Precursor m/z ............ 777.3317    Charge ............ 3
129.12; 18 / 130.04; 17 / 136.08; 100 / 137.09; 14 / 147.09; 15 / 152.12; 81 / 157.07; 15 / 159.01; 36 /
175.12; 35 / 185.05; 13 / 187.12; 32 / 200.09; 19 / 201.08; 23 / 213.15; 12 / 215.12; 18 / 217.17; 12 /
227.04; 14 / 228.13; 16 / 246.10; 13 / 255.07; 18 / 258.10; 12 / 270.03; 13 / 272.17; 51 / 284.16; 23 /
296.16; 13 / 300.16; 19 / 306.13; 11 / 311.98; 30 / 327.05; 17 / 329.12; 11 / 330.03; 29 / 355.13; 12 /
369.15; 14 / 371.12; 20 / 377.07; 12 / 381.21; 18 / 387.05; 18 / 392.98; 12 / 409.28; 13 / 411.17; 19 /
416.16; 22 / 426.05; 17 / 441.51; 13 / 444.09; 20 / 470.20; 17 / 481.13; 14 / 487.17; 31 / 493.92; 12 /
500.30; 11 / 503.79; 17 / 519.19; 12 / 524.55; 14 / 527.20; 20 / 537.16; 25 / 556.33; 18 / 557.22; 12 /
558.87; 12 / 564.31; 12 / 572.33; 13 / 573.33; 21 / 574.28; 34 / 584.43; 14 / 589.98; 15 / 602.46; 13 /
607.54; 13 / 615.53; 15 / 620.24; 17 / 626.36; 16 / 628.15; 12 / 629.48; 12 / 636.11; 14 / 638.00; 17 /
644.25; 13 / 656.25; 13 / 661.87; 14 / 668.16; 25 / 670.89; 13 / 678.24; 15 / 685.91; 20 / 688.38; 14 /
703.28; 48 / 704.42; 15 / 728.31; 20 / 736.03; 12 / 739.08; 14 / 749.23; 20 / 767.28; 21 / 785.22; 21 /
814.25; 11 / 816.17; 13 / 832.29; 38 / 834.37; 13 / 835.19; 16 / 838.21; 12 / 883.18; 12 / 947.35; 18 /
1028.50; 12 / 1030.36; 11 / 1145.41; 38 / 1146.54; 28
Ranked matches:
1. WLSASVNDDVDT(ph)DEESAQLR: leaning
2. WLSAS(ph)VNDDVDTDEESAQLR: doubtful
3. WLS(ph)ASVNDDVDTDEESAQLR: doubtful
Too few site-determining ions to place the modification firmly.
Protein match: DNA helicase B (Helb, Q6NVF4)
Protein's organism: Mus musculus
Neutral mass: 2328.973 Da
Marked peaks for the leading candidate: {"y(1)-H2O": 157.07, "imm(W)": 159.01, "y(1)": 175.12, "a(2)": 272.17, "b(2)": 300.16, "b(3)-H2O": 369.15, "b(3)": 387.05, "y(3)": 416.16, "y(4)-NH3": 470.20, "y(4)": 487.17, "b(5)-H2O": 527.20, "y(5)": 574.28, "b(6)": 644.25, "y(6)": 703.28, "y(6) M+1": 704.42, "b(14)²⁺ or y(7)-H2O": 814.25, "y(7)": 832.29, "y(8)": 947.35, "y(9)-H3PO4": 1030.36, "y(10)-H3PO4": 1145.41, "y(10)-H3PO4 M+1": 1146.54}

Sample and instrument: The biological source of the sample is Mus musculus. Sample details: material: endothelial cells; extract: phosphopeptide enrichment, TiO2. Tandem mass spectra were obtained on Orbitrap Fusion Lumos. Fragment tolerance: 0.5 m/z.